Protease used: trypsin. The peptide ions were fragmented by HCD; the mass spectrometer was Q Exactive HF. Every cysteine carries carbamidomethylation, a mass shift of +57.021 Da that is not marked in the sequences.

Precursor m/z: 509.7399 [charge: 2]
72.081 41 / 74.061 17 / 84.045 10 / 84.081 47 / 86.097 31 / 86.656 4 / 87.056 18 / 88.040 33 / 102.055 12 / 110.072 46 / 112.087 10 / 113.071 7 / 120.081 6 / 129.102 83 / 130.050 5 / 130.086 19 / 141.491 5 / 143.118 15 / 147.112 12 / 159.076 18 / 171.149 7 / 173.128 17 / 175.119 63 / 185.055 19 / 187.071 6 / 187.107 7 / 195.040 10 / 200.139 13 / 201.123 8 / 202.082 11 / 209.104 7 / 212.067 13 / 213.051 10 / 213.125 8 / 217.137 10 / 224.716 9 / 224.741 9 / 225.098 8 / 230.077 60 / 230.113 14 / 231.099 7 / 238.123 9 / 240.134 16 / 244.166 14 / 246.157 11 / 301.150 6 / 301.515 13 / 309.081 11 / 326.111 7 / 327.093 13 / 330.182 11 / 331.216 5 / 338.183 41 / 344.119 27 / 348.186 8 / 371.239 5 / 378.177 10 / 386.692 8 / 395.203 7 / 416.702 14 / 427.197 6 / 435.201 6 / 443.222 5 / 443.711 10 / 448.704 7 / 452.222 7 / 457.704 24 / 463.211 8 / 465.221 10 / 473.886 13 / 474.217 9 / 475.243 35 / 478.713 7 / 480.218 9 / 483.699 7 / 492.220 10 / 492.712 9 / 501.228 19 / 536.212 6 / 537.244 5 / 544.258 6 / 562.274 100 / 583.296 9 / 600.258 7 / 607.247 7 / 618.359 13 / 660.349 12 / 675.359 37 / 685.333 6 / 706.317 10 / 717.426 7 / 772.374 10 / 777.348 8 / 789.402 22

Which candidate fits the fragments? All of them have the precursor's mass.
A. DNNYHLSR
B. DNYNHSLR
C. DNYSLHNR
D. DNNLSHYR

Candidate D.

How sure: confident, 99%
Fragment matches: 562.274: y4 | 175.119: y1 | 230.077: b2 | 110.072: immonium H | 338.183: y2 | 675.359: y5 | 475.243: y3 | 88.040: a1 | 86.097: immonium L/I | 344.119: b3 | 789.402: y6 | 501.228: p-NH3++ | 87.056: immonium N | 173.128: int. LS-CO | 327.093: b3-NH3 | 212.067: b2-H2O | 202.082: a2 | 112.087: immonium R-NH3 | 443.711: y7-NH3++ | 213.051: b2-NH3 | 772.374: y6-NH3 | 201.123: int. LS | 386.692: y6-NH3++ | 225.098: int. SH | 395.203: y6++ | 326.111: b3-H2O | 452.222: y7++ | 443.222: y7-H2O++